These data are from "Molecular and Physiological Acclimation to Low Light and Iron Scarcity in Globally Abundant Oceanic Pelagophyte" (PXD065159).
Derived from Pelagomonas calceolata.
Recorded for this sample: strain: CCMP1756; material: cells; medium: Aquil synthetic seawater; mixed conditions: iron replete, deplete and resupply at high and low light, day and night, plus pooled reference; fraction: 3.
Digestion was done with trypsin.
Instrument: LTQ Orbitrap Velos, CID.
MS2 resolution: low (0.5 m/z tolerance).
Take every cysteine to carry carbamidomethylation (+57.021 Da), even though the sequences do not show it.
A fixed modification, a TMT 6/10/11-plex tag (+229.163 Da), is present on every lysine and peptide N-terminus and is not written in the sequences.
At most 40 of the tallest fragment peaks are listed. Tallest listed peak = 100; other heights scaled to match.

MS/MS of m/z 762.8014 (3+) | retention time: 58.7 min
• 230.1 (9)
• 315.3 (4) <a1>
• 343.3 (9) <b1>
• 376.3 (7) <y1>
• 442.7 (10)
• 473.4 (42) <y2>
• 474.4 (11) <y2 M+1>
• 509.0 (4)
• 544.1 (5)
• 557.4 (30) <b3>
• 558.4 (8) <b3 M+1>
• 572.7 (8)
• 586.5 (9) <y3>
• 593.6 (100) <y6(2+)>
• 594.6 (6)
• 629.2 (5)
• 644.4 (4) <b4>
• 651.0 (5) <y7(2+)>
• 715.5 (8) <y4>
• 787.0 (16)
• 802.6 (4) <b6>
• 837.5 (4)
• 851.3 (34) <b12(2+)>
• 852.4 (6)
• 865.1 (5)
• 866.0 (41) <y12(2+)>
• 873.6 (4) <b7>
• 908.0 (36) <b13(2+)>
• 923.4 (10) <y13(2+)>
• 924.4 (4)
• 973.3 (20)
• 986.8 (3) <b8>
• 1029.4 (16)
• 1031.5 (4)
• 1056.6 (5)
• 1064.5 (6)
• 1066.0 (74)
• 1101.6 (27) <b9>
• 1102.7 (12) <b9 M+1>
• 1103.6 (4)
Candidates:
1) IVDSTGALDLKEIPK (confidence 99%)
Molecular formula: C95[13C]12H183N20[15N]3O30
Calculated mass: 2285.3815 Da
Intensity explained: 66%
Cleavages seen: 12 of 14
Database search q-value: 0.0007
Precursor neutral mass: 2285.382 Da
Order not fixed by the main ion series: T5-G6, L10-K11